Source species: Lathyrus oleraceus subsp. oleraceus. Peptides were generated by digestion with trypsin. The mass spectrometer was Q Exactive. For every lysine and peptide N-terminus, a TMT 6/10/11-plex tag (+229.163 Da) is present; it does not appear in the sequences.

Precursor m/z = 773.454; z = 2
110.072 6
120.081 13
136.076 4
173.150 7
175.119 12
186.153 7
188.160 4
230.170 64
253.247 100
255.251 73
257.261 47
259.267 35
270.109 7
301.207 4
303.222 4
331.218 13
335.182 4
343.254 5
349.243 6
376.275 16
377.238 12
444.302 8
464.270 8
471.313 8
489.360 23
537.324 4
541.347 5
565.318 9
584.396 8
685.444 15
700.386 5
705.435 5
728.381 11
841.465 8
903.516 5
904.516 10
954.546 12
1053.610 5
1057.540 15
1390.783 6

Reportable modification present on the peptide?
Modifications to report: none.

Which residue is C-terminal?
Lysine, symbol K.

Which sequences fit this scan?
1) FSTYLTDLK: 0.99

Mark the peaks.
376.28: y1+
489.36: y2+
705.44: y4+
377.24: b1+
464.27: b2+
565.32: b3+
728.38: b4+
841.47: b5+
1057.54: b7+
349.24: a1+
537.32: a3+
700.39: a4+
120.08: imm(F)
136.08: imm(Y)
230.17: whole tag

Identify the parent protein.
Uncharacterized protein (KIW84_031954, A0A9D4XRY6, Pisum sativum), residues 362 to 370; the same sequence is also encoded elsewhere (other genes: 5).